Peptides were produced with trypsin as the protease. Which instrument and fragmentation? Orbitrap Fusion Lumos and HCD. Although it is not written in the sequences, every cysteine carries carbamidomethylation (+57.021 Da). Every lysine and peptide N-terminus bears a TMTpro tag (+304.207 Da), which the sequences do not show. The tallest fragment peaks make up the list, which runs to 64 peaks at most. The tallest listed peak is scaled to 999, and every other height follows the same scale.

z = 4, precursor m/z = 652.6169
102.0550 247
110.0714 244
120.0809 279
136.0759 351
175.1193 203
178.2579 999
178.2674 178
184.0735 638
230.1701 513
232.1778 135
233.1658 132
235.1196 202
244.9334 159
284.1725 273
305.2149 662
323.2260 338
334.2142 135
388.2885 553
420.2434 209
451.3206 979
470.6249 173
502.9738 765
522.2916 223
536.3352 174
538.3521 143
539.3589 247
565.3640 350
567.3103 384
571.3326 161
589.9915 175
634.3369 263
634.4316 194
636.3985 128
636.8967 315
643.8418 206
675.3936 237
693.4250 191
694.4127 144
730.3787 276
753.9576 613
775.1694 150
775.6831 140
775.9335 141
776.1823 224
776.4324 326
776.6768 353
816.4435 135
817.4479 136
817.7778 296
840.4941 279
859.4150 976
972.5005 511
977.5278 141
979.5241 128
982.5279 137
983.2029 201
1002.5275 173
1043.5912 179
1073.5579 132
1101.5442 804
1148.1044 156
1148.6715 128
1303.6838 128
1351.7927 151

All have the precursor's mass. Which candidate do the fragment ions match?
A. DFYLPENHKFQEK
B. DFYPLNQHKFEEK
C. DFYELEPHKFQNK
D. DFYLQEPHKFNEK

C (DFYELEPHKFQNK). The b and y ion matches total 4 for A, 4 for B, 15 for C and 5 for D.

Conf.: confident, 99%
Interpreted peaks: 102.0550: E immonium; 110.0714: H immonium; 120.0809: F immonium; 136.0759: Y immonium; 235.1196: int. PH; 305.2149: whole tag; 420.2434: b1; 451.3206: y1; 470.6249: y6³⁺; 502.9738: y7³⁺; 565.3640: y2; 567.3103: b2; 589.9915: b9³⁺; 636.8967: y5²⁺; 693.4250: y3; 730.3787: b3; 753.9576: y7²⁺; 840.4941: y4; 859.4150: b4; 972.5005: b5; 1101.5442: b6